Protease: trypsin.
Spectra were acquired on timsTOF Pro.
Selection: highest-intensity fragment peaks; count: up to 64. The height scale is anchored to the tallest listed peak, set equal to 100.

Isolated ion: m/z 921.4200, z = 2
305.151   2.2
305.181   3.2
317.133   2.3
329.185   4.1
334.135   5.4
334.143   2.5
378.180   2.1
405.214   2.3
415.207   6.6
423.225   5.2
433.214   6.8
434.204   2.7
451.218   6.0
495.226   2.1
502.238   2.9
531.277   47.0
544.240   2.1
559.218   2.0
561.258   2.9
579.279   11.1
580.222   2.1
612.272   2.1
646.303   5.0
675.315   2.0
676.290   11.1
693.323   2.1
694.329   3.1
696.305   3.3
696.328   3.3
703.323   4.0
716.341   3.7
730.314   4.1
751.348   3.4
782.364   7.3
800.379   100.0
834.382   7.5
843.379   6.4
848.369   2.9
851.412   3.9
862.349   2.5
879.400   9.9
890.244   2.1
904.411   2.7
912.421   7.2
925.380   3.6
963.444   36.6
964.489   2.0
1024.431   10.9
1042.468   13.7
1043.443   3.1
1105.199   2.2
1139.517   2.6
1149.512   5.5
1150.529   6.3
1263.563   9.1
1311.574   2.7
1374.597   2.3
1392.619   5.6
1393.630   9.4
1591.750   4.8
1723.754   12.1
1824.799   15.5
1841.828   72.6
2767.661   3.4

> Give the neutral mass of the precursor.
1840.825 Da, obtained as 2 × (m/z − 1.00728).

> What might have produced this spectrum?
YSTVQNWYPGDPETGK (0.99)

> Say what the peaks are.
y8: 800.379
parent: 1841.828
y5: 531.277
y9: 963.444
b8: 1042.468
b5: 579.279
b6-NH3: 676.290
b7: 879.400
y11: 1263.563
y8-H2O: 782.364
parent-H2O++: 912.421
b4-H2O: 433.214
b4: 451.218
y10: 1149.512
a4: 423.225
y6: 646.303
y14: 1591.750
internal TVQ: 329.185
y7: 703.323
y12++: 696.305
y3: 305.181
b5-H2O: 561.258
b11: 1311.574
b9: 1139.517
b3-H2O: 334.143
y12-NH3: 1374.597
b6: 693.323
b6-H2O: 675.315

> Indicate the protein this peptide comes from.
ABC transporter-associated protein SufB (sufB, A0A0H3C9H3), residues 273 to 288.